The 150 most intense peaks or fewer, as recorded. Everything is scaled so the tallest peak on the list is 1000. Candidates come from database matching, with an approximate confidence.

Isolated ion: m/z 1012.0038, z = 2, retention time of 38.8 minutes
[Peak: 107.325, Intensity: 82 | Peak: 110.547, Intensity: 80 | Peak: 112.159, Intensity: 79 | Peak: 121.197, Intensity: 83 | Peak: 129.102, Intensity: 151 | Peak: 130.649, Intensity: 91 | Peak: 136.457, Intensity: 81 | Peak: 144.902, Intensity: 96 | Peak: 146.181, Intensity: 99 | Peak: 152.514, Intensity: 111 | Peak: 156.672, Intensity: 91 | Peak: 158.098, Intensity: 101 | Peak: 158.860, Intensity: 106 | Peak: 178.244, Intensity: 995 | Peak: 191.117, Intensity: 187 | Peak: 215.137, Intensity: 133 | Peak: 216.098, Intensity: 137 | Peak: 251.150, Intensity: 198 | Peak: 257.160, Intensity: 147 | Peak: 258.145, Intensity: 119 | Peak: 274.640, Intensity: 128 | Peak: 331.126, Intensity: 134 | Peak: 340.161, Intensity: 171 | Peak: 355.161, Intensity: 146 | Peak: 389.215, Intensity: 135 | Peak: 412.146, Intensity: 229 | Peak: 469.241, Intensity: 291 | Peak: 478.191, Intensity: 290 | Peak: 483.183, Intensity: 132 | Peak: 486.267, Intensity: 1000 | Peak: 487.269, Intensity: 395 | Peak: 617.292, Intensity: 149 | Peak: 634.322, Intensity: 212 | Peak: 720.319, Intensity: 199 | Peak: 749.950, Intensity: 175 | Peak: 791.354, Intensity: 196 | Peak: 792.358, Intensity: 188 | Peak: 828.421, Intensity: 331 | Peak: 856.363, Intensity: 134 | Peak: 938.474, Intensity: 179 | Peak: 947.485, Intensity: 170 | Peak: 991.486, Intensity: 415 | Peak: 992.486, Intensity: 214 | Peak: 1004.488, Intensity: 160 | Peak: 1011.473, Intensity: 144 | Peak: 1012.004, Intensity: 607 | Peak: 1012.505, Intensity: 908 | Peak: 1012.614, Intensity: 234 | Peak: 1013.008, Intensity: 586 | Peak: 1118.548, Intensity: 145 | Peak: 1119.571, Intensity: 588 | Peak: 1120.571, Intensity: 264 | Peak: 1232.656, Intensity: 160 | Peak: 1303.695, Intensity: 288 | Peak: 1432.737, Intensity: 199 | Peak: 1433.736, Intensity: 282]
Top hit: AFDSGIEAIKYDNLPNQK
Reliability: 0.99
Mods: none
Molecular formula: C90H139N23O30
Calculated monoisotopic mass: 2022.0058 Da
Matched intensity: 62%
Bonds covered: 9 of 17
Stretches of unproven order: A1-G5, D12-L14, N16-K18
Peak identities:
mz,ion
129.102,y1-H2O
191.117,a2
257.160,y2-H2O
258.145,y2-NH3
340.161,internal PNQ
389.215,y3
469.241,y4-NH3
478.191,b5
486.267,y4
487.269,y4+i
720.319,b7
791.354,b8
792.358,b8+i
828.421,y7
991.486,y8
992.486,y8+i
1012.004,parent^2
1012.505,parent^2+i
1013.008,parent^2+2i
1119.571,y9
1120.571,y9+i
1232.656,y10
1303.695,y11
1432.737,y12
1433.736,y12+i

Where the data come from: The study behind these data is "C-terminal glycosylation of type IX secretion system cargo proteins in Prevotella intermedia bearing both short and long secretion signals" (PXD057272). The sample was sourced from Prevotella intermedia ATCC 25611 = DSM 20706. Conditions of this sample: strain: ATCC 25611; medium: brain-heart infusion and tryptic soy broth with hemin, vitamin K and cysteine; time: 24 h growth. The proteins underwent trypsin digestion. Peptides were fragmented with HCD and the spectra were recorded on Orbitrap Fusion Lumos.